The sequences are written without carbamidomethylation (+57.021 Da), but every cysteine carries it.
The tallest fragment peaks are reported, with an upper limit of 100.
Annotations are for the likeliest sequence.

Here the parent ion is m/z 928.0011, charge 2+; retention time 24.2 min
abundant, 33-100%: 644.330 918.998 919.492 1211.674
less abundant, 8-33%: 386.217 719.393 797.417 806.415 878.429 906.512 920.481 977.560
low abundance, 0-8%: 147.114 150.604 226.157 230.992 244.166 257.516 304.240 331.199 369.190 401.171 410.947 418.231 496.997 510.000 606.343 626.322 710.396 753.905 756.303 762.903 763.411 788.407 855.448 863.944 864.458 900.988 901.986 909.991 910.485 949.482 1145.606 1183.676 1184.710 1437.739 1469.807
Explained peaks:
* 147.114 = y1
* 226.157 = y2-H2O
* 244.166 = y2
* 331.199 = y3
* 369.190 = b3-NH3
* 386.217 = b3
* 401.171 = internal-PESS
* 418.231 = y4
* 606.343 = b11^2+
* 626.322 = y6-H2O
* 644.330 = y6
* 710.396 = b6
* 719.393 = b13^2+
* 753.905 = b14-H2O^2+
* 762.903 = b14^2+
* 763.411 = b14^2+ isotope
* 797.417 = b15-H2O^2+
* 806.415 = b15^2+
* 855.448 = y16-NH3^2+
* 878.429 = y8
* 906.512 = b8
* 918.998 = precursor-H2O^2+
* 919.492 = precursor-NH3^2+
* 949.482 = y9
* 977.560 = b9
* 1145.606 = y11
* 1183.676 = a11
* 1211.674 = b11
* 1469.807 = y14
Proposed peptide: QTRPVQPVAPHPESSPK, secure
Theoretical neutral mass: 1853.9748 Da | Cleavages seen: 9 of 16 | Precursor neutral mass: 1853.988 Da | Residues the ladder does not order: Q1-R3, P4-Q6, P7-V8, P10-H11, P12-E13

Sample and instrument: Derived from Homo sapiens. The proteins had been digested by trypsin. The technique used to fragment the peptides was HCD.